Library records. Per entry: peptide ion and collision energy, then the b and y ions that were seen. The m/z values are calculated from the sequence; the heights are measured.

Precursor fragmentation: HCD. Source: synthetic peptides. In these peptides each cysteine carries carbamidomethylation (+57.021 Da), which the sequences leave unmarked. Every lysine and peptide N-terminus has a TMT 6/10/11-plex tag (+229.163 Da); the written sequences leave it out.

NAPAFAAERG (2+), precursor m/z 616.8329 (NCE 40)
peak(232.140, 42) [y2]
peak(344.213, 100) [b1]
peak(361.183, 8) [y3]
peak(415.250, 65) [b2]
peak(432.220, 12) [y4]
peak(503.257, 12) [y5]
peak(512.303, 12) [b3]
peak(583.340, 74) [b4]
peak(721.363, 8) [y7]
peak(730.409, 41) [b5]
peak(801.446, 40) [b6]
peak(818.416, 77) [y8]
peak(872.483, 15) [b7]
peak(889.453, 26) [y9]
peak(1001.525, 13) [b8]

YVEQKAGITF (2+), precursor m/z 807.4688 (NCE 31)
peak(166.086, 2) [y1]
peak(267.134, 5) [y2]
peak(393.234, 27) [b1]
peak(492.302, 16) [b2]
peak(553.834, 28) [b5^2]
peak(589.353, 28) [b6^2]
peak(617.863, 70) [b7^2]
peak(621.345, 21) [b3]
peak(674.405, 100) [b8^2]
peak(724.929, 70) [b9^2]
peak(749.403, 12) [b4]
peak(865.534, 12) [y6]
peak(993.593, 14) [y7]
peak(1106.661, 3) [b5]
peak(1122.636, 19) [y8]
peak(1177.698, 2) [b6]
peak(1221.704, 21) [y9]
peak(1234.720, 3) [b7]
peak(1347.804, 2) [b8]

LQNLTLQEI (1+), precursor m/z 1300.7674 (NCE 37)
peak(343.254, 56) [b1]
peak(471.313, 61) [b2]
peak(585.356, 100) [b3]
peak(698.440, 49) [b4]
peak(799.488, 48) [b5]
peak(912.572, 16) [b6]
peak(1040.630, 8) [b7]

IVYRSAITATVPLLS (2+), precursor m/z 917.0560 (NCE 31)
peak(219.134, 10) [y2]
peak(332.218, 2) [y3]
peak(343.254, 6) [b1]
peak(429.271, 48) [y4]
peak(442.323, 5) [b2]
peak(516.824, 2) [b7^2]
peak(528.339, 3) [y5]
peak(567.348, 2) [b8^2]
peak(602.866, 7) [b9^2]
peak(653.390, 63) [b10^2]
peak(702.924, 100) [b11^2]
peak(751.451, 25) [b12^2]
peak(761.487, 1) [b4]
peak(801.472, 2) [y8]
peak(807.993, 65) [b13^2]
peak(864.535, 28) [b14^2]
peak(1032.640, 3) [b7]
peak(1133.688, 1) [b8]
peak(1204.725, 2) [b9]
peak(1305.773, 7) [b10]
peak(1404.841, 26) [b11]

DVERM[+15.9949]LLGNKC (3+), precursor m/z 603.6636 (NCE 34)
peak(179.048, 33) [y1]
peak(345.197, 67) [b1]
peak(365.208, 100) [b4^2]
peak(444.266, 33) [b2]
peak(536.306, 33) [y2]
peak(573.308, 67) [b3]
peak(707.371, 100) [y4]

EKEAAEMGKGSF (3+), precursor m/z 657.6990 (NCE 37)
peak(104.051, 3) [imm. M]
peak(166.086, 24) [y1]
peak(253.118, 4) [y2]
peak(358.739, 11) [b2^2]
peak(359.213, 20) [b1]
peak(423.260, 77) [b3^2]
peak(428.233, 5) [y6^2]
peak(458.779, 60) [b4^2]
peak(494.297, 48) [b5^2]
peak(558.819, 100) [b6^2]
peak(624.339, 17) [b7^2]
peak(652.850, 14) [b8^2]
peak(667.398, 14) [y4]
peak(724.419, 53) [y5]
peak(806.942, 18) [y11^2]
peak(845.513, 10) [b3]
peak(855.460, 38) [y6]
peak(916.550, 8) [b4]
peak(984.502, 20) [y7]
peak(987.588, 8) [b5]
peak(1055.539, 16) [y8]
peak(1116.630, 15) [b6]
peak(1126.576, 17) [y9]
peak(1247.671, 5) [b7]
peak(1255.619, 8) [y10]

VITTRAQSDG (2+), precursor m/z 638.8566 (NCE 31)
peak(191.066, 1) [y2]
peak(278.098, 3) [y3]
peak(329.239, 21) [b1]
peak(400.763, 6) [b5^2]
peak(406.157, 2) [y4]
peak(436.282, 3) [b6^2]
peak(442.323, 7) [b2]
peak(500.311, 5) [b7^2]
peak(543.370, 4) [b3]
peak(543.827, 4) [b8^2]
peak(601.341, 100) [b9^2]
peak(633.295, 1) [y6]
peak(644.418, 3) [b4]
peak(734.343, 1) [y7]
peak(835.390, 6) [y8]
peak(948.474, 15) [y9]